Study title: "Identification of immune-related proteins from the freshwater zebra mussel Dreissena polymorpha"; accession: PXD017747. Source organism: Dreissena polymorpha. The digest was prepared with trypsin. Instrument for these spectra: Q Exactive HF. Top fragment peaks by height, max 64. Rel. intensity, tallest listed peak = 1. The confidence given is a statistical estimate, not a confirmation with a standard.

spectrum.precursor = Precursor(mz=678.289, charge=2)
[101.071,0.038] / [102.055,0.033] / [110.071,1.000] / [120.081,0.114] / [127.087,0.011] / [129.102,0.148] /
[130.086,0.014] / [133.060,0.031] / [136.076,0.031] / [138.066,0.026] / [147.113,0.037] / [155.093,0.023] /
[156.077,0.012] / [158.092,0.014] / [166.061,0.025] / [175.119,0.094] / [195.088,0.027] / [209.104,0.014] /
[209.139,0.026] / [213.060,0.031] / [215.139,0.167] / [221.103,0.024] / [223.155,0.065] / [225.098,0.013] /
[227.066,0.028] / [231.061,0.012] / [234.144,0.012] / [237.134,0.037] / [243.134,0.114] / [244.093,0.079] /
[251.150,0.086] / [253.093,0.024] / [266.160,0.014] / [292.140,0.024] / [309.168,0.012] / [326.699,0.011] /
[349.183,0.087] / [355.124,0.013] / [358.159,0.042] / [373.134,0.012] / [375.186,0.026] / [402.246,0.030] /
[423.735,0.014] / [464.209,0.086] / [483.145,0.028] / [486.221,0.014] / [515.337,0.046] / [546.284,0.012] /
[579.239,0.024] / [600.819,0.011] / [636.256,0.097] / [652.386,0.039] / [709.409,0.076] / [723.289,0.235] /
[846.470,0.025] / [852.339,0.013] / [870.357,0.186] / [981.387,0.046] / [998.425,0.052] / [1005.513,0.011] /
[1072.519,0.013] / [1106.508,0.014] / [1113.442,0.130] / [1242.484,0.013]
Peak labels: 101.07 [Q immonium] | 102.06 [E immonium] | 120.08 [F immonium] | 158.09 [y1-NH3+] | 175.12 [y1+] | 215.14 [a2+] | 243.13 [b2+] | 349.18 [y3+] | 355.12 [internal EDQ-H2O] | 358.16 [b3+] | 373.13 [internal EDQ] | 464.21 [y4+] | 486.22 [b4+] | 579.24 [y5+] | 636.26 [y6+] | 723.29 [y7+] | 852.34 [y8-H2O+] | 870.36 [y8+] | 981.39 [y9-NH3+] | 998.43 [y9+] | 1113.44 [y10+] | 1242.48 [y11+]
Rank 1: LEDQFSGDDSSR (prob. 0.99)
Chemical formula: C54H82N16O25
Theoretical neutral mass: 1354.5637 Da
Explained intensity: 42%
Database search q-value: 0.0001
Species: Dreissena polymorpha